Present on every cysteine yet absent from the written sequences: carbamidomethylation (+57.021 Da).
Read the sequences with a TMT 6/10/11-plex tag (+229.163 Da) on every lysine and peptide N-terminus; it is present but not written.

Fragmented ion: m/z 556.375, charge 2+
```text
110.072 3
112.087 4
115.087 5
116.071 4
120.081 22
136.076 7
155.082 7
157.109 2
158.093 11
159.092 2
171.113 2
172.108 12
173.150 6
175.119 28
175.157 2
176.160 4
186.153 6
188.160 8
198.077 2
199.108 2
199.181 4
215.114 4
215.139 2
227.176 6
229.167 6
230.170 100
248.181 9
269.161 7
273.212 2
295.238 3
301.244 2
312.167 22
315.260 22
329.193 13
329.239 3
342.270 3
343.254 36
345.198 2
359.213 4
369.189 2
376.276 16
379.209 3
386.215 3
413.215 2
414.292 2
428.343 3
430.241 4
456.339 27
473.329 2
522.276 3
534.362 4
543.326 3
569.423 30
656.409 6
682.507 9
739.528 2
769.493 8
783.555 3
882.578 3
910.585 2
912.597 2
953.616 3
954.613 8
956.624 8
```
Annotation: {"175.119": "y1", "329.193": "y3", "430.241": "y4", "543.326": "y5", "656.409": "y6", "769.493": "y7", "343.254": "b1", "456.339": "b2", "569.423": "b3", "682.507": "b4", "783.555": "b5", "157.109": "y1-18", "158.093": "y1-17", "215.114": "y2-17", "312.167": "y3-17", "413.215": "y4-17", "315.260": "a1", "428.343": "a2", "155.082": "internal PG", "171.113": "internal TP-28", "199.108": "internal TP", "199.181": "internal IL-28", "215.139": "internal IT", "227.176": "internal IL", "112.087": "Imm-R-17", "230.170": "tag ion"}
Best candidate: IILITPGR, probability 0.99
Chemical formula: C49[13C]4H95N12[15N]O12
Explained intensity: 66%
Bond coverage: 6 of 7
Observed mass: 1110.735 Da
Order taken from the database: P6-G7

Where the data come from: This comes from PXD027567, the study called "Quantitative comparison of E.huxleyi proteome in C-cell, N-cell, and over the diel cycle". The sample derives from Emiliania huxleyi. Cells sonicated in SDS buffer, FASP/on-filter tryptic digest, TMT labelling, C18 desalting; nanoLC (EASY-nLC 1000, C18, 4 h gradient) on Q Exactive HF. Proteolysis was carried out with trypsin. For these measurements the instrument was Q Exactive HF and fragmentation was done by HCD.